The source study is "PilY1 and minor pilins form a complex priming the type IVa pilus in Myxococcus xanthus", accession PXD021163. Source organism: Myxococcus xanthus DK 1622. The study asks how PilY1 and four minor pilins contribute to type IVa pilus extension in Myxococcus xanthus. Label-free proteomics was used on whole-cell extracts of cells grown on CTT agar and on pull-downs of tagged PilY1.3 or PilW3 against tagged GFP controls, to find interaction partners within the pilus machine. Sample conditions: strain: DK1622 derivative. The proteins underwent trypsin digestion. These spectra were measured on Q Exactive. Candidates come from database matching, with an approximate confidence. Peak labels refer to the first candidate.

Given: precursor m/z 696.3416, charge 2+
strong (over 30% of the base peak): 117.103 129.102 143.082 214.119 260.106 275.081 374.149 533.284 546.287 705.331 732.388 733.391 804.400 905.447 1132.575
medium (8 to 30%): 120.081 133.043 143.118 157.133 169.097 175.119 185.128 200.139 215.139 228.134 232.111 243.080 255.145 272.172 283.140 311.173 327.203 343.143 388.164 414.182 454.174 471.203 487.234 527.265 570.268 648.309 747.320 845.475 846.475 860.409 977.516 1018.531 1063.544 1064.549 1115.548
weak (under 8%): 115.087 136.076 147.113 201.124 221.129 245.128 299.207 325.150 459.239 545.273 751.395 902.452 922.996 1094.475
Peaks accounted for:
* 120.081 = imm(F)
* 133.043 = imm(C(cam))
* 175.119 = y1
* 200.139 = internal NL-CO
* 201.124 = internal TV
* 215.139 = internal LT
* 228.134 = internal NL
* 232.111 = a2
* 255.145 = y2-NH3
* 260.106 = b2
* 272.172 = y2
* 275.081 = internal C(cam)N
* 374.149 = b3
* 388.164 = internal C(cam)NL
* 459.239 = a4
* 487.234 = b4
* 533.284 = y4
* 570.268 = b5-H2O
* 648.309 = y5
* 705.331 = y6
* 804.400 = y7
* 905.447 = y8
* 1018.531 = y9
* 1115.548 = y10-NH3
* 1132.575 = y10
Peptide call: VC(cam)NLTVGDFNPR - confident
Formula: C59H94N18O19S
Mass error: +1.7 ppm
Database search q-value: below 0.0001
From protein: Aminotransferase, class I (MXAN_0531, Q1DEX3)
Species: Myxococcus xanthus
Neutral mass: 1390.669 Da
Another precursor seems to contribute: AAALSMIPTSTGAAK, 2+, precursor 695.37. Ions: b2 143.082, y1 147.113, b3 214.119, b4 327.203, b6 545.273, y8 732.388, y9 845.475, y11 1063.544